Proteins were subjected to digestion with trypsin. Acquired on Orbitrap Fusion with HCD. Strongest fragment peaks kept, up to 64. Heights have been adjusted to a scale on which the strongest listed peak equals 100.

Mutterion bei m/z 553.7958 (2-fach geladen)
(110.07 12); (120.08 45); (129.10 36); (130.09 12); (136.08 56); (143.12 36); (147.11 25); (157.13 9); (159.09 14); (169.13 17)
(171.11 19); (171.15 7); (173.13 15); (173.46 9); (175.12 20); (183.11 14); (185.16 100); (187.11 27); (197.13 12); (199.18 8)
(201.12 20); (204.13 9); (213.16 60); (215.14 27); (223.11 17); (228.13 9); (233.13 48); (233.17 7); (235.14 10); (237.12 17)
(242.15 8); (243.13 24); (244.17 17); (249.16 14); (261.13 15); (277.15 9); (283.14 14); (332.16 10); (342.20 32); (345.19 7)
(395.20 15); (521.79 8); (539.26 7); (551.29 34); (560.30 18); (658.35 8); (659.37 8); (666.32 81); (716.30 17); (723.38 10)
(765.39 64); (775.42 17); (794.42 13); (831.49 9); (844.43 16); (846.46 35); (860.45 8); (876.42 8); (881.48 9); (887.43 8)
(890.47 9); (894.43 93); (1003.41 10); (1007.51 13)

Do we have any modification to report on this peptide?
Negative.

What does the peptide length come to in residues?
Residues: 10.

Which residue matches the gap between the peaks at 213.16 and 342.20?
The spacing of 129.04 matches glutamate (E), whose residue mass is 129.04.

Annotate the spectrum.
imm Y (136.08), y1 (175.12), a2 (185.16), b2 (213.16), internal LE-CO (215.14), internal LE (243.13), b3 (342.20), y3 (395.20), y5 (551.29), y6 (666.32), y7 (765.39), y8-H2O (876.42), y8 (894.43), y9 (1007.51)

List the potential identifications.
VLEVDGVGYR
Est. probability: 0.99

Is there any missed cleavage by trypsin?
No site was missed.

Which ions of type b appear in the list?
b2 and b3.

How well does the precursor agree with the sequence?
The mass error is +0.2 ppm, as the calculated m/z is 553.7957.

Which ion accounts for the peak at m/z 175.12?
The ion y1 gives the peak at m/z 175.12; it corresponds to the last residue (R), charge 1+.